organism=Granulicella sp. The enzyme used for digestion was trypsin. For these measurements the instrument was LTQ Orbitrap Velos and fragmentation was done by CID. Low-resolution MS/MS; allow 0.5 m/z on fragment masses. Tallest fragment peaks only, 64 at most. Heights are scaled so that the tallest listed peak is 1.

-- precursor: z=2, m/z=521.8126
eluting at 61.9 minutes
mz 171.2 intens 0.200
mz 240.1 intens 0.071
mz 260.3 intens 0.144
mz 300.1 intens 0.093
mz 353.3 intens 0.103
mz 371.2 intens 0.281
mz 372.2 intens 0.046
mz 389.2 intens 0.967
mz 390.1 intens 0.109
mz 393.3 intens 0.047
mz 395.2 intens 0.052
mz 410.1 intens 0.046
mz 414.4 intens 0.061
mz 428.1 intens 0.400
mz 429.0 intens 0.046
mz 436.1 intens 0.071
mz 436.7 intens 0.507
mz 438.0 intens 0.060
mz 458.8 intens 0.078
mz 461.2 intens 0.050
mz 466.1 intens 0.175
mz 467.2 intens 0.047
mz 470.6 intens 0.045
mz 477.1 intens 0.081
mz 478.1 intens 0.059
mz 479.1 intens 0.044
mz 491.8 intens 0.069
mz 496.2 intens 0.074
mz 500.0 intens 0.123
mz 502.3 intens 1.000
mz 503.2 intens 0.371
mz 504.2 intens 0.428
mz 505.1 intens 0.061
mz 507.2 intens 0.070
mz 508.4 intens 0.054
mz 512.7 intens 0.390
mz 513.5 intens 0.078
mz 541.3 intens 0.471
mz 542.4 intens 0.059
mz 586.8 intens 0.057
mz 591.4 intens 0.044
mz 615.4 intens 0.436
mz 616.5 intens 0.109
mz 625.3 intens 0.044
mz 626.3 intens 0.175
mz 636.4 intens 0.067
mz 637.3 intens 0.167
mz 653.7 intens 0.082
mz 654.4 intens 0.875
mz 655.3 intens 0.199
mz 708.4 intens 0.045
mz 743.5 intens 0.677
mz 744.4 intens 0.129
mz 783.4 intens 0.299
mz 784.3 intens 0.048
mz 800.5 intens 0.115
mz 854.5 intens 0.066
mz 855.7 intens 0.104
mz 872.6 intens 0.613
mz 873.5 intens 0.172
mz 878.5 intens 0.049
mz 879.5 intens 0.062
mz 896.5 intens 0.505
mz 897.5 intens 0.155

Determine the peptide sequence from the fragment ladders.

Converting the precursor at m/z 521.8126 (2+) to neutral mass gives 1041.611 Da.

y series read C-terminus first; origin at water plus a proton (19.018):
y2 260.3: +241.3 = a gap consistent with K/Q + L/I
y3 389.2: +128.9 = E
y4 502.3: +113.1 = L/I
y5 615.4: +113.1 = L/I
y6 743.5: +128.1 = K/Q
y7 872.6: +129.1 = E
Spacing between the final y ion and MH+: 170.0 = a gap consistent with A + V, or G + L/I

b series | from N-terminus | start H+ (1.007):
b2 171.2: +170.2 = a gap consistent with A + V, or G + L/I
b3 300.1: +128.9 = E
b4 428.1: +128.0 = K/Q
b5 541.3: +113.2 = L/I
b6 654.4: +113.1 = L/I
b7 783.4: +129.0 = E
b8 896.5: +113.1 = L/I
Taking water and the last b ion from MH+ leaves 128.1 = K/Q

That gives <170.2>E(K/Q)LLEL(K/Q); these steps do not settle the rest. L is written for L/I.

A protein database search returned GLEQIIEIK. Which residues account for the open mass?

GL accounts for the 170.2 gap (calc. 170.106).
Peptide mass: 1041.607 Da (calculated).

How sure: 99%
Peak assignments: 171.2 [b2]; 260.3 [y2]; 300.1 [b3]; 371.2 [y3-H2O]; 389.2 [y3]; 390.1 [y3 iso1]; 410.1 [b4-H2O]; 428.1 [b4]; 429.0 [b4 iso1]; 436.7 [y7++]; 502.3 [y4]; 503.2 [y4 iso1]; 512.7 [precursor-H2O++]; 541.3 [b5]; 542.4 [b5 iso1]; 615.4 [y5]; 616.5 [y5 iso1]; 626.3 [a6]; 636.4 [b6-H2O]; 637.3 [b6-NH3]; 654.4 [b6]; 655.3 [b6 iso1]; 743.5 [y6]; 744.4 [y6 iso1]; 783.4 [b7]; 784.3 [b7 iso1]; 854.5 [y7-H2O]; 872.6 [y7]; 873.5 [y7 iso1]; 878.5 [b8-H2O]; 879.5 [b8-NH3]; 896.5 [b8]; 897.5 [b8 iso1]